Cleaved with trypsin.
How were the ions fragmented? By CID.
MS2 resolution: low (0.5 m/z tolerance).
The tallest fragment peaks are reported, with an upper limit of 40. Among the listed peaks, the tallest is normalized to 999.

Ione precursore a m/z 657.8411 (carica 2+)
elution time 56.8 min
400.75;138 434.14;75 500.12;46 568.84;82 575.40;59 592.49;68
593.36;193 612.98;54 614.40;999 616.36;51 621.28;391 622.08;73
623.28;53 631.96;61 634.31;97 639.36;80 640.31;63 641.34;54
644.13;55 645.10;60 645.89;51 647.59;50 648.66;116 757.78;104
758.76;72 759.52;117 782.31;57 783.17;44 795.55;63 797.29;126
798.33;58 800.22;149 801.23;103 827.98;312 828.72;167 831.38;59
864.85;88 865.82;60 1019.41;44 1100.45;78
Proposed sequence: TLCSIYSLGTTR - moderate, 75%
Peaks accounted for:
434.14	y_4
634.31	y_6 +SL
797.29	y_7 +Y
1100.45	y_10 +CSI
616.36	y_6-H2O
500.12	b_5-H2O
648.66	precursor-H2O^2+
798.33	y_7 13C